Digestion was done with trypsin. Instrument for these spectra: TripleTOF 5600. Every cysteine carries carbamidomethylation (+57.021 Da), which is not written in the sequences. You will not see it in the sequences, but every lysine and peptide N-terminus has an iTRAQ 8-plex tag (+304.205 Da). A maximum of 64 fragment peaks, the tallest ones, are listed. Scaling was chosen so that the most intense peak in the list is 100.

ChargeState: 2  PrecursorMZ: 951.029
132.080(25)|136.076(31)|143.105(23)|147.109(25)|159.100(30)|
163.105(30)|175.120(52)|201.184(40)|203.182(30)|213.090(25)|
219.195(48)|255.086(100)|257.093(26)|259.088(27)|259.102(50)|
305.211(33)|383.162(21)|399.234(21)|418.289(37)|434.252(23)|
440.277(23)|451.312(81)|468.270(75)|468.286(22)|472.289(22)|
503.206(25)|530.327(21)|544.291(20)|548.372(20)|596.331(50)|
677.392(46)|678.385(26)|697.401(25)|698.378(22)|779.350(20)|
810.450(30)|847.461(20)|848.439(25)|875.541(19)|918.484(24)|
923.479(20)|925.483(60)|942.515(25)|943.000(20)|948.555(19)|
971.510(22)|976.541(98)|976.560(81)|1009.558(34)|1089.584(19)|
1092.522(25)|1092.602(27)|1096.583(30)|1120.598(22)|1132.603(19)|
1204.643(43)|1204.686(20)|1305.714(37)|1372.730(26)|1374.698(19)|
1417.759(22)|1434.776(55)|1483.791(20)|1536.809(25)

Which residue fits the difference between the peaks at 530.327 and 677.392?
The distance between the peaks is 147.065, which fits the residue mass of phenylalanine (F), 147.068.

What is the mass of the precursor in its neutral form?
The m/z less the proton mass (1.00728), all multiplied by 2, is 1900.043 Da.

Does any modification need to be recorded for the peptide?
Yes, the peptide has deamidation on N5.

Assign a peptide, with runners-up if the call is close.
YQTLN[Deamidated]GIEFLLER
Probability: 99%
Next best: nothing close

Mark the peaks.
| m/z | ion |
|---|---|
| 976.54 | y8 |
| 468.27 | b1 |
| 925.48 | b5 |
| 175.12 | y1 |
| 596.33 | b2 |
| 677.39 | y5 |
| 1204.64 | y10 |
| 1305.71 | y11 |
| 305.21 | tag ion |
| 136.08 | immonium Y |
| 810.45 | b4 |
| 942.52 | prec-NH3(2+) |
| 440.28 | a1 |
| 530.33 | y4 |
| 399.23 | y3-H2O |

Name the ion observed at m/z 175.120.
At m/z 175.120: y1, corresponding to the last residue (R), charge 1+.

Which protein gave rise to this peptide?
Protein RETICULATA-RELATED 3 (Ahy_B04g071573, A0A444ZL37), residues 259 to 271; it is shared, with other genes numbering 1.

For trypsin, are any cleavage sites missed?
The peptide contains none.

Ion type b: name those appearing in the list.
b1, b2, b4 and b5.